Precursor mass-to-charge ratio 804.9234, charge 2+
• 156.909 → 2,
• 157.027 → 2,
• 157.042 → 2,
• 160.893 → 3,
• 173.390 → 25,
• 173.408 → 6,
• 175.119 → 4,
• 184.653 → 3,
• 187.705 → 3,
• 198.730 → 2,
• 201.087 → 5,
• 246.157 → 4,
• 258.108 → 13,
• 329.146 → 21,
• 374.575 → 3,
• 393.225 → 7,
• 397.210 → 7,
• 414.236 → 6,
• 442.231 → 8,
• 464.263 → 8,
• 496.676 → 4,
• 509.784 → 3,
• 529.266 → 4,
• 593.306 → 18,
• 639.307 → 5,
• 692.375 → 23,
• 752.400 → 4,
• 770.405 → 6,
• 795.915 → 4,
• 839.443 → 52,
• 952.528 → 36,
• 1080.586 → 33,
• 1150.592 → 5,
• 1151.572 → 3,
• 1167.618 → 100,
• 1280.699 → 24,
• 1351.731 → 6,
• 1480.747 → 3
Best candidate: GAEALSQLFVEAFAR
Estimated confidence: 0.99
Mods: none
Elemental formula: C73H113N19O22
Precursor error: +0.9 ppm
Intensity explained: 84%
Bonds covered: 12 of 14
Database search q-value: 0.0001
Residues whose order the peaks leave open: G1-E3
Peak identities: 1167.618 y10, 839.443 y7, 952.528 y8, 1080.586 y9, 1280.699 y11, 692.375 y6, 329.146 b4, 593.306 y5, 258.108 b3, 442.231 b5, 464.263 y4, 393.225 y3, 414.236 a5, 770.405 b8, 1351.731 y12, 639.307 b7-H2O, 201.087 internal-AE, 1150.592 y10-NH3, 752.400 b8-H2O, 529.266 b6, 246.157 y2, 175.119 y1, 795.915 precursor-H2O(2+)

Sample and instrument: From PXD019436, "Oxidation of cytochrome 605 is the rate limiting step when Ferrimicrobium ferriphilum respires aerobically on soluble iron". Material from Ferrimicrobium acidiphilum DSM 19497 was analysed. Experimental condition: run type: fraction series; strain: DSM 19497; material: cells; fraction: basic reverse phase fraction 04. The digestion used trypsin. MS instrument: Orbitrap Fusion | fragmentation: HCD.